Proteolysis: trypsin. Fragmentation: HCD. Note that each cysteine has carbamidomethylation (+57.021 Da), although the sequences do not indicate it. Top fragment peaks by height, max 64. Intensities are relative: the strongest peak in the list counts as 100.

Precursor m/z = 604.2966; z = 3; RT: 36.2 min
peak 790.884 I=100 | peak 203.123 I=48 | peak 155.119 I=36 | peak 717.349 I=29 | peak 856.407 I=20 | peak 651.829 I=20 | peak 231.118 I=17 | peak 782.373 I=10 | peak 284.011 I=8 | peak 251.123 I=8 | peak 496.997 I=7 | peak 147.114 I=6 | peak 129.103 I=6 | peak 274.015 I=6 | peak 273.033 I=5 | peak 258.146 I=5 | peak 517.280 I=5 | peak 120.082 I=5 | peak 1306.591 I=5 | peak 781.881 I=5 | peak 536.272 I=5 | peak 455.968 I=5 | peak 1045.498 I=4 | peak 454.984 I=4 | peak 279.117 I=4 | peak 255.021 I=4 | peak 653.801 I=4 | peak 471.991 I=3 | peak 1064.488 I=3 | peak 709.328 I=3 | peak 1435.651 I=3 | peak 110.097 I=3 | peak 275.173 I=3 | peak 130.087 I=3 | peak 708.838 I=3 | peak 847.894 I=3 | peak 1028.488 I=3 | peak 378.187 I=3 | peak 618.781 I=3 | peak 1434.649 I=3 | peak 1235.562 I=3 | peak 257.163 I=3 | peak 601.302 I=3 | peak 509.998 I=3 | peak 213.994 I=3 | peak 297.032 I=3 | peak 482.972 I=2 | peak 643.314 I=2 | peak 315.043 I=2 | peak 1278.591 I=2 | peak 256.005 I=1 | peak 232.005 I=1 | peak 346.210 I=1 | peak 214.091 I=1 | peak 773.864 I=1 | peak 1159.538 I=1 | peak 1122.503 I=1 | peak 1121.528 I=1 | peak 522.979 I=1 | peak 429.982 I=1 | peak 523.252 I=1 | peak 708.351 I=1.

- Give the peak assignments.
  immonium F 120.082, y1-H2O 129.103, y1-NH3 130.087, y1 147.114, a2 203.123, b2 231.118, internal MF-CO 251.123, y2-H2O 257.163, y2-NH3 258.146, y2 275.173, internal MF 279.117, y3 346.210, b3 378.187, y5 517.280, y10 2+ 523.252, internal FMTR 536.272, y11 2+ 601.302, y12-NH3 2+ 643.314, y12 2+ 651.829, y13-H2O 2+ 708.351, y13-NH3 2+ 708.838, y13 2+ 717.349, y14-H2O 2+ 781.881, y14-NH3 2+ 782.373, y14 2+ 790.884, y15-NH3 2+ 847.894, y15 2+ 856.407, y10 1045.498

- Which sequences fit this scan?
  - VMFMTRPTSNEGNAQK, probability 99%

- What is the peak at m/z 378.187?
  Peak at m/z 378.187, assigned b3: the first 3 residues (VMF), charge 1+.